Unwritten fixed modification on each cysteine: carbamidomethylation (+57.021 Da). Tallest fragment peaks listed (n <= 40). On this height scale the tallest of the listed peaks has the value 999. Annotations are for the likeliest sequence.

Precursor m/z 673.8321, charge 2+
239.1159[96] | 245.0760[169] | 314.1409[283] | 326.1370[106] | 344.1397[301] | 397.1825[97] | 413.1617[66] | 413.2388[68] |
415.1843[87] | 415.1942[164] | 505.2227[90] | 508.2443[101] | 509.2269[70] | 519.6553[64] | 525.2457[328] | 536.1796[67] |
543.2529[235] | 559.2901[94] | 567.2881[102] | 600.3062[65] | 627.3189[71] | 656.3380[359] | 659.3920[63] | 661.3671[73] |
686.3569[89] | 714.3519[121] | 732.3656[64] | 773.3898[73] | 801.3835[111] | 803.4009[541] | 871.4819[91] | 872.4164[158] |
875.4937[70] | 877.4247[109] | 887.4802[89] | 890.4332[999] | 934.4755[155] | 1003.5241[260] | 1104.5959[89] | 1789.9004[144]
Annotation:
ion	m/z
y3 +HSA	314.1409
y4 +T	415.1942
y5 +Q	543.2529
y6 +I	656.3380
y7 +F	803.4009
y8 +S	890.4332
y9 +L	1003.5241
b2 +ED	245.0760
b3 +V	344.1397
y4-H2O	397.1825
y5-H2O	525.2457
y8-H2O	872.4164
y11-H2O^2	600.3062
b3-H2O	326.1370
Top candidate: EDVLSFIQTHSA
Probability: 99%
Molecular formula: C59H91N15O21
Monoisotopic mass: 1345.6514 Da
Precursor mass error: -1.3 ppm
Matched intensity: 64%
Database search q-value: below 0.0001
Observed mass: 1345.650 Da
Order taken from the database: E1-D2, H10-A12

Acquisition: The specimen is from Bos taurus. Digestion was done with trypsin. Instrument: timsTOF Pro.